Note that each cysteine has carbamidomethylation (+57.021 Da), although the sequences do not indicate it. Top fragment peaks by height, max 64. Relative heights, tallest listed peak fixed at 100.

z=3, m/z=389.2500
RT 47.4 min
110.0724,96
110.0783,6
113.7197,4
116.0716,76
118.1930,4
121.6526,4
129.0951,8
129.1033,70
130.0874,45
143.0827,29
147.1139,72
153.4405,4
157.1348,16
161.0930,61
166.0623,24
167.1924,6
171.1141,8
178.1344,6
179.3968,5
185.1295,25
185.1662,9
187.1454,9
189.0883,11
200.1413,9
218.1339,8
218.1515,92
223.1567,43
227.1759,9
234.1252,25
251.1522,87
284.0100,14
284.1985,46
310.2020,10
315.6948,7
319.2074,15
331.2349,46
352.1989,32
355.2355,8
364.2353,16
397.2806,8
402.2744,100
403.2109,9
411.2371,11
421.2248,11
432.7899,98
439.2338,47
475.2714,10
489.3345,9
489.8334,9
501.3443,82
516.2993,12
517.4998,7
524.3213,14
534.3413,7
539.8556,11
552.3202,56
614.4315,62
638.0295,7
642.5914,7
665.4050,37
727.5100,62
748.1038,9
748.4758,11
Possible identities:
#1 STLHLLVALAK (almost certain)
Theoretical neutral mass: 1164.7230 Da; Precursor mass error: +4.4 ppm; Matched intensity: 80%; Backbone bonds with an ion: 10 of 10; Source protein: Gamma-parvin (PARVG, Q9HBI0); Taxon: Homo sapiens; Neutral mass: 1164.728 Da; Order not shown by the fragments: none
Labelled peaks:
147.1139	y1
218.1515	y2
331.2349	y3
402.2744	y4
501.3443	y5
614.4315	y6
727.5100	y7
432.7899	y8^2+
489.3345	y9^2+
539.8556	y10^2+
189.0883	b2
439.2338	b4
552.3202	b5
665.4050	b6
129.1033	y1-H2O
130.0874	y1-NH3
200.1413	y2-H2O
421.2248	b4-H2O
161.0930	a2
411.2371	a4
524.3213	a5
157.1348	internal-AL-CO
171.1141	internal-VA
185.1295	internal-AL
223.1567	internal-LH-CO
227.1759	internal-LL
251.1522	internal-LH
284.1985	internal-LVA
352.1989	internal-TLH
355.2355	internal-VALA
364.2353	internal-LHL
110.0724	immonium H
489.8334	y9^2+ isotope

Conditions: The sample was prepared from Homo sapiens. Note that fragmentation was by HCD.